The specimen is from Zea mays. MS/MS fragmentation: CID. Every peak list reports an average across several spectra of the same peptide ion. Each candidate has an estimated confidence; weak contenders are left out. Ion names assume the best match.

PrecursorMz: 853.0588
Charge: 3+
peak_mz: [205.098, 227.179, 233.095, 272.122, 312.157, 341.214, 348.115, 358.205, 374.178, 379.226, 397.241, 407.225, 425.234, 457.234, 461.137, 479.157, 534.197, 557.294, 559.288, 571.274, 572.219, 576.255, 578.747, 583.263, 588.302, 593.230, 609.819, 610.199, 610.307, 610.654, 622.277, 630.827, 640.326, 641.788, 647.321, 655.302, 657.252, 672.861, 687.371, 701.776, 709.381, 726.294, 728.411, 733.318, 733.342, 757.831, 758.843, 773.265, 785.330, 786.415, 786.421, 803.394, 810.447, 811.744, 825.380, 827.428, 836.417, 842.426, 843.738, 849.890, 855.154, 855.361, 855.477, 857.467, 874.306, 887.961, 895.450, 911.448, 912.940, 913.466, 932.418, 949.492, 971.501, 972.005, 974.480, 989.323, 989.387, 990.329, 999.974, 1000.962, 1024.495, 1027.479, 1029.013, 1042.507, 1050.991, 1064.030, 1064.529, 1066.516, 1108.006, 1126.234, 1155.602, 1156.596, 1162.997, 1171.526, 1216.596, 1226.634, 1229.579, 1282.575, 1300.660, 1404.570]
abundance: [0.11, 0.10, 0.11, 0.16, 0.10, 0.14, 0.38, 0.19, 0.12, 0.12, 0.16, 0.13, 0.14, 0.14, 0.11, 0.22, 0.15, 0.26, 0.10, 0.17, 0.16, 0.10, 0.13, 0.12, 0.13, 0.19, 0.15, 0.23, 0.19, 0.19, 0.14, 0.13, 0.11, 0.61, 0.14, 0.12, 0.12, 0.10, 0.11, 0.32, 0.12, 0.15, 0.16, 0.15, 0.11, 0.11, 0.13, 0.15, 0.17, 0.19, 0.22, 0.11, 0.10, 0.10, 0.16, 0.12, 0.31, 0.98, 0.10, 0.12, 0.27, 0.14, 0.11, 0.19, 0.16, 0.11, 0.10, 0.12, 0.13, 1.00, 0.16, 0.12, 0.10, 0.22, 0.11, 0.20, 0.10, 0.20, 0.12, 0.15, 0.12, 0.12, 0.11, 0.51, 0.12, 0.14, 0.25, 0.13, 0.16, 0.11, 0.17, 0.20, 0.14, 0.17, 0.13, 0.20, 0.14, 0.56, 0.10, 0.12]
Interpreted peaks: y3 (358.205) | y5 (557.294) | y8 (842.426) | y9 (913.466) | y9 2+ (457.234) | y10 (1042.507) | y11 (1155.602) | y12 (1226.634) | y18 2+ (974.480) | b2 (233.095) | b3 (348.115) | b4 (479.157) | b5 (610.199) | b6 (773.265) | b7 (874.306) | b8 (989.323) | y8-NH3 (825.380) | y10-H2O (1024.495) | b4-H2O (461.137) | a2 (205.098) | b8 13C (990.329) | y11 13C (1156.596)
Potential peptides:
- TMDMMYTDITQALEAN[+0.9840]GIQANPK 95%
PTMs: deamidation on N16
Theoretical neutral mass: 2556.1546 Da
Residues the ladder does not order: T1-M2, I9-Q11, N16-I18, Q19-A20, N21-K23